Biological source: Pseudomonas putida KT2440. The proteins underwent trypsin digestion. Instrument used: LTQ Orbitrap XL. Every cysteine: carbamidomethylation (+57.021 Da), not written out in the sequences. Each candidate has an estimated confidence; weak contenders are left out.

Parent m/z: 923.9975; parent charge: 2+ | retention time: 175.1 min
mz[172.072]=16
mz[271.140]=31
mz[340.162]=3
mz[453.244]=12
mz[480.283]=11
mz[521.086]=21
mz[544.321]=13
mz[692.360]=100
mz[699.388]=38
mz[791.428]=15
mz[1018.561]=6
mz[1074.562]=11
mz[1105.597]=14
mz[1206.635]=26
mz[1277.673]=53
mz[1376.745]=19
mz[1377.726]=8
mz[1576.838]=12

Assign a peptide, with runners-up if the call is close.
NGVSLVATSNIVPDGLYK
Chance of being right: 99%

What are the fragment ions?
692.36 y6, 1277.67 y12, 271.14 b3, 1206.64 y11, 1376.75 y13, 172.07 b2, 791.43 y7, 1105.60 y10, 1576.84 y15, 453.24 b5-H2O, 480.28 y4, 1018.56 y9, 340.16 b4-H2O

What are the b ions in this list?
b2 and b3.

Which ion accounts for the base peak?
The peak at m/z 692.360 is the ion y6, which here means the last 6 residues (PDGLYK), charge 1+.